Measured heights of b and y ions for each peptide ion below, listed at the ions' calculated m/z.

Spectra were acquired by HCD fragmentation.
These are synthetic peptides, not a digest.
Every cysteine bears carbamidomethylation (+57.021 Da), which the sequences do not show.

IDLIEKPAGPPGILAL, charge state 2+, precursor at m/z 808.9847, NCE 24
<pre>
picco 132.102 int. 43 "y1"
picco 203.139 int. 150 "y2"
picco 229.118 int. 126 "b2"
picco 316.223 int. 226 "y3"
picco 342.202 int. 461 "b3"
picco 429.307 int. 13 "y4"
picco 455.286 int. 262 "b4"
picco 566.324 int. 35 "b11 2+"
picco 583.381 int. 71 "y6"
picco 584.329 int. 238 "b5"
picco 594.835 int. 377 "b12 2+"
picco 638.387 int. 58 "y13 2+"
picco 651.377 int. 730 "b13 2+"
picco 680.434 int. 199 "y7"
picco 694.929 int. 61 "y14 2+"
picco 707.919 int. 507 "b14 2+"
picco 712.424 int. 207 "b6"
picco 737.456 int. 122 "y8"
picco 743.437 int. 288 "b15 2+"
picco 809.477 int. 999 "b7"
picco 880.514 int. 125 "b8"
picco 905.545 int. 387 "y10"
picco 937.535 int. 158 "b9"
picco 1033.641 int. 169 "y11"
picco 1034.588 int. 82 "b10"
picco 1162.683 int. 252 "y12"
picco 1188.662 int. 112 "b12"
picco 1275.767 int. 90 "y13"
picco 1301.746 int. 351 "b13"
picco 1414.830 int. 58 "b14"
</pre>

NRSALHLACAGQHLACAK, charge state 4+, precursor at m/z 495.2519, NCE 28
<pre>
picco 147.113 int. 113 "y1"
picco 218.150 int. 78 "y2"
picco 340.185 int. 999 "b6 2+"
picco 341.843 int. 8 "b9 3+"
picco 350.184 int. 274 "y6 2+"
picco 378.181 int. 107 "y3"
picco 396.727 int. 343 "b7 2+"
picco 429.220 int. 118 "b4"
picco 432.246 int. 173 "b8 2+"
picco 433.881 int. 41 "y12 3+"
picco 442.724 int. 37 "y8 2+"
picco 449.218 int. 445 "y4"
picco 472.902 int. 364 "b13 3+"
picco 478.243 int. 91 "y9 2+"
picco 479.568 int. 243 "y13 3+"
picco 510.597 int. 111 "b14 3+"
picco 512.261 int. 180 "b9 2+"
picco 517.262 int. 9 "y14 3+"
picco 534.276 int. 146 "b15 3+"
picco 542.305 int. 833 "b5"
picco 547.780 int. 108 "b10 2+"
picco 558.258 int. 329 "y10 2+"
picco 562.302 int. 455 "y5"
picco 569.952 int. 33 "y16 3+"
picco 576.291 int. 209 "b11 2+"
picco 587.619 int. 94 "b16 3+"
picco 593.776 int. 856 "y11 2+"
picco 611.298 int. 12 "b17 3+"
picco 640.320 int. 409 "b12 2+"
picco 650.318 int. 544 "y12 2+"
picco 679.363 int. 277 "b6"
picco 699.361 int. 229 "y6"
picco 708.849 int. 113 "b13 2+"
picco 718.848 int. 61 "y13 2+"
picco 792.448 int. 30 "b7"
picco 800.910 int. 34 "b15 2+"
picco 827.419 int. 29 "y7"
picco 863.485 int. 24 "b8"
picco 884.441 int. 102 "y8"
picco 955.478 int. 88 "y9"
picco 1115.508 int. 30 "y10"
picco 1151.574 int. 11 "b11"
</pre>

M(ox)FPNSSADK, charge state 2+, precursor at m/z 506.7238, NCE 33
<pre>
picco 147.113 int. 458 "y1"
picco 262.140 int. 302 "y2"
picco 295.111 int. 415 "b2"
picco 333.177 int. 467 "y3"
picco 359.672 int. 60 "y7 2+"
picco 392.164 int. 81 "b3"
picco 420.209 int. 186 "y4"
picco 507.241 int. 999 "y5"
picco 621.284 int. 220 "y6"
picco 718.337 int. 536 "y7"
</pre>

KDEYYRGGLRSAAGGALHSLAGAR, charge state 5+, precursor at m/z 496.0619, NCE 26
<pre>
picco 175.119 int. 141 "y1"
picco 303.178 int. 193 "y3"
picco 356.198 int. 309 "y7 2+"
picco 374.215 int. 608 "y4"
picco 487.299 int. 427 "y5"
picco 505.281 int. 76 "y11 2+"
picco 541.301 int. 52 "y18 3+"
picco 551.609 int. 326 "b16 3+"
picco 574.331 int. 999 "y6"
picco 589.304 int. 285 "b17 3+"
picco 634.990 int. 67 "b18 3+"
picco 826.911 int. 488 "b16 2+"
picco 883.453 int. 84 "b17 2+"
</pre>

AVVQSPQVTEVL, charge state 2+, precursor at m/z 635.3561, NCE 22
<pre>
picco 132.102 int. 121 "y1"
picco 171.113 int. 119 "b2"
picco 231.170 int. 466 "y2"
picco 270.181 int. 124 "b3"
picco 398.240 int. 113 "b4"
picco 461.261 int. 120 "y4"
picco 485.272 int. 225 "b5"
picco 710.383 int. 99 "b7"
picco 785.440 int. 167 "y7"
picco 809.452 int. 394 "b8"
picco 872.472 int. 106 "y8"
picco 910.499 int. 185 "b9"
picco 1000.531 int. 46 "y9"
picco 1039.542 int. 999 "b10"
picco 1138.610 int. 166 "b11"
</pre>

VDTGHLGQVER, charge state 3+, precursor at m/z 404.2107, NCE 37
<pre>
picco 175.119 int. 385 "y1"
picco 215.103 int. 61 "b2"
picco 304.162 int. 62 "y2"
picco 403.230 int. 71 "y3"
picco 419.730 int. 133 "y7 2+"
picco 448.241 int. 38 "y8 2+"
picco 498.765 int. 23 "y9 2+"
picco 531.289 int. 67 "y4"
picco 556.278 int. 11 "y10 2+"
picco 588.310 int. 999 "y5"
picco 701.394 int. 763 "y6"
picco 838.453 int. 68 "y7"
picco 895.474 int. 96 "y8"
</pre>

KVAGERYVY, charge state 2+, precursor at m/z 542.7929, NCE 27
<pre>
picco 182.081 int. 248 "y1"
picco 228.171 int. 85 "b2"
picco 281.150 int. 11 "y2"
picco 299.208 int. 30 "b3"
picco 402.722 int. 19 "b7 2+"
picco 452.256 int. 197 "b8 2+"
picco 600.314 int. 21 "y4"
picco 641.373 int. 8 "b6"
picco 729.357 int. 16 "y5"
picco 786.378 int. 157 "y6"
picco 804.436 int. 11 "b7"
picco 857.415 int. 999 "y7"
picco 956.484 int. 481 "y8"
</pre>

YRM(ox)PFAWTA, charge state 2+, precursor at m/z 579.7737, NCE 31
<pre>
picco 191.103 int. 881 "y2"
picco 391.686 int. 137 "b6 2+"
picco 484.726 int. 131 "b7 2+"
picco 535.250 int. 68 "b8 2+"
picco 711.328 int. 222 "b5"
picco 782.365 int. 999 "b6"
picco 968.445 int. 618 "b7"
</pre>